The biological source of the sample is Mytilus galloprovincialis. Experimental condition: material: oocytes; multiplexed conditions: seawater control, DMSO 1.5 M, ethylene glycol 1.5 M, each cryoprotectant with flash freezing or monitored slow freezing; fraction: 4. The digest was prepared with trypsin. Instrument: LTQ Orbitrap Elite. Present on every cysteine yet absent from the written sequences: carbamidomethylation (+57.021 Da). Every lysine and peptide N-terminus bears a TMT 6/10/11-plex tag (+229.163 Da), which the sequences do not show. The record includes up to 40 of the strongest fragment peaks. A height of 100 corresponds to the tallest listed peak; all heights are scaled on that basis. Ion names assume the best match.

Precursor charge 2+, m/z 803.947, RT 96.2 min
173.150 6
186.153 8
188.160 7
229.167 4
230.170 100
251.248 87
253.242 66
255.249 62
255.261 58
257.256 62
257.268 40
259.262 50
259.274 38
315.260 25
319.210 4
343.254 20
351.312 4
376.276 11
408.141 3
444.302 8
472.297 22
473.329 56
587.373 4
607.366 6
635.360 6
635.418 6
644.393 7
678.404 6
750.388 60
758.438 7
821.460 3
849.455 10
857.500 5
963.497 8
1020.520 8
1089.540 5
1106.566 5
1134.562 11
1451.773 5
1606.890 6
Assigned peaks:
cleaved tag	230.170
a1+	315.260
b1+	343.254
y1+	376.276
int(EYD)	408.141
a2+	444.302
b2+	472.297
y2+	473.329
y3+	587.373
a3+	607.366
b3+	635.360
y4+	644.393
b4+	750.388
y5+	758.438
a5+	821.460
b5+	849.455
y6+	857.500
b6+	963.497
b7+	1020.520
a8+	1106.566
b8+	1134.562
precursor+	1606.890
Candidate peptides:
- IEYDVNGNPK (near certain)
Modifications: only the fixed ones
Chemical formula: C66[13C]8H117N15[15N]2O22
Calculated mass: 1605.8768 Da
Bonds covered: 9 of 9
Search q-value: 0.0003
Protein match: VWFD domain-containing protein (MGAL_10B092382A, A0A8B6HNF8)
Residues: 1461-1470
Order not shown by the fragments: none